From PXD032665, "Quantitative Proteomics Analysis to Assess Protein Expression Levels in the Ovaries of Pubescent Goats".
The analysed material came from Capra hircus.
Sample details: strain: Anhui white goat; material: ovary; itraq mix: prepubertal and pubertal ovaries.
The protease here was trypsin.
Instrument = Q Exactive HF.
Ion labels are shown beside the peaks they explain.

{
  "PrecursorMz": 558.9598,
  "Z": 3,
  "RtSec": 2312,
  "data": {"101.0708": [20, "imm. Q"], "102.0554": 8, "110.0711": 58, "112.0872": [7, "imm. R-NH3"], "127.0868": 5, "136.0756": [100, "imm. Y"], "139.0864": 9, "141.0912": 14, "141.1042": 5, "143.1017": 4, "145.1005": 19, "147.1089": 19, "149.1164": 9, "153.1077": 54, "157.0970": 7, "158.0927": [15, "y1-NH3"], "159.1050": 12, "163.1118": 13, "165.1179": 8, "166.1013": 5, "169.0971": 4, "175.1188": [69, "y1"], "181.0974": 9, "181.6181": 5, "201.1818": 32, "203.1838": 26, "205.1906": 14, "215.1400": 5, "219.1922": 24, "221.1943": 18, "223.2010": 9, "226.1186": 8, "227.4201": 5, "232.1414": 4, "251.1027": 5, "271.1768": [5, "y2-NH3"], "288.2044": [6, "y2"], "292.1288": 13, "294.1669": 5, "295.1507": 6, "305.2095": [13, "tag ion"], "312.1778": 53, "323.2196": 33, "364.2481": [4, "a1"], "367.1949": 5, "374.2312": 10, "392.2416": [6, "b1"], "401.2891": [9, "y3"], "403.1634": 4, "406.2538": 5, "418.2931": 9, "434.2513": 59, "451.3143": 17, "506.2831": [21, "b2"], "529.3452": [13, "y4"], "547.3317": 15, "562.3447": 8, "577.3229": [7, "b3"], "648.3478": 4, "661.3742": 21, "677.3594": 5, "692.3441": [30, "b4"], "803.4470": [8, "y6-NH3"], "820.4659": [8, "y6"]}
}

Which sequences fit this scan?
[+304.2054]-SNADYQYQLLR - almost certain